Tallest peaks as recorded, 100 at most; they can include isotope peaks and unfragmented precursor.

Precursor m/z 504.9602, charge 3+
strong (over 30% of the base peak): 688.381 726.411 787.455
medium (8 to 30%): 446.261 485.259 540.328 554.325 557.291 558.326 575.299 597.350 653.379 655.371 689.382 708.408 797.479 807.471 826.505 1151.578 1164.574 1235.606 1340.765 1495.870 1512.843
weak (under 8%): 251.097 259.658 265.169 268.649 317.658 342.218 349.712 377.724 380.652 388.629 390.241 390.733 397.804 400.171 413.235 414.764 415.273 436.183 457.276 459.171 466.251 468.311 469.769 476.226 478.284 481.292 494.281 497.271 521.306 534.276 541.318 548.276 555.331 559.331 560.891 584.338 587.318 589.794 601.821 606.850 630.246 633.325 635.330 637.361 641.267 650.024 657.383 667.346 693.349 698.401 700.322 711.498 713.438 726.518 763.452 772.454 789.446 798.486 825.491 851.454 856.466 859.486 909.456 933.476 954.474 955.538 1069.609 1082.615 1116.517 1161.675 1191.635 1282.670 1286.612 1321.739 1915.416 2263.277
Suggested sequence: ATKKEPAVLELEGK (very high)
Modifications: none; Elemental formula: C67H117N17O22; Share of listed intensity explained: 45%; Backbone bonds with an ion: 8 of 13; Protein match: Adenylyl cyclase-associated protein 1 (CAP1, Q01518); Position in protein: 314-327; Protein's organism: Homo sapiens; Neutral mass: 1511.859 Da; Residues the ladder does not order: A1-T2, K4-E5, L11-K14
Peak labels: 413.24 is int. AVLE | 446.26 is y4 | 469.77 is y9-NH3++ | 478.28 is y9++ | 485.26 is int. LELE | 534.28 is y10-NH3++ | 557.29 is y5-H2O | 558.33 is b5 | 559.33 is b5 isotope | 575.30 is y5 | 606.85 is y11++ | 637.36 is b6-H2O | 655.37 is b6 | 688.38 is y6 | 689.38 is y6 isotope | 708.41 is b7-H2O | 726.41 is b7 | 787.46 is y7 | 807.47 is b8-H2O | 825.49 is b8 | 955.54 is y9 | 1340.77 is y12

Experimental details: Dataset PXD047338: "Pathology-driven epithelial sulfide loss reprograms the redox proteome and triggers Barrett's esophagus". Sample organism: Homo sapiens. The sample was digested using trypsin. MS/MS acquired on timsTOF Pro 2.